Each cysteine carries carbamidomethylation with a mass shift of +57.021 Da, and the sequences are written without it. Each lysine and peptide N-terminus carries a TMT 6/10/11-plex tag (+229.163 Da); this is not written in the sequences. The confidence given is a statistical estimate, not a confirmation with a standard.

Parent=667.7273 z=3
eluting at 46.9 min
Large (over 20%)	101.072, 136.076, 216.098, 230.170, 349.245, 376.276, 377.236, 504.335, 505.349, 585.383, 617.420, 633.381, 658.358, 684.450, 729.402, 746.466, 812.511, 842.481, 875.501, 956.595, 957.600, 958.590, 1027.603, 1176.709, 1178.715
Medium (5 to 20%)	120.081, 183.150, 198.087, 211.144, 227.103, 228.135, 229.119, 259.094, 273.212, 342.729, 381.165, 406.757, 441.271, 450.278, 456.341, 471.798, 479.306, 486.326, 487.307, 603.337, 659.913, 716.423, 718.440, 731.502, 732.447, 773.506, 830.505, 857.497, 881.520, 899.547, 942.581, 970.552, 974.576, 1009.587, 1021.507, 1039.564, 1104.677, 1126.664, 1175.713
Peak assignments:
- y2, 504.335
- y1, 376.276
- cleaved tag, 230.170
- b3, 585.383
- b4, 684.450
- b5, 812.511
- y3, 617.420
- Imm-Q, 101.072
- y5, 875.501
- y4, 746.466
- b7, 1027.603
- y2-NH3, 487.307
- b6, 899.547
- y6, 974.576
- b7-H2O, 1009.587
- b8, 1126.664
- b2, 456.341
- y5-H2O, 857.497
- y2-H2O, 486.326
Candidates:
  LLEVQSQVEELQK (confident)
PTMs: only the fixed ones; Formula: C83[13C]8H155N19[15N]2O28

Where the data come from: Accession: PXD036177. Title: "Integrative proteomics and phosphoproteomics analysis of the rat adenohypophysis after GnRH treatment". Taxonomy: Rattus norvegicus. Sample details: material: adenohypophysis; multiplexed conditions: negative control and GnRH (gonadorelin) treated. The peptides result from digestion with trypsin. The fragmentation method was HCD, and the measurements were made on Q Exactive HF.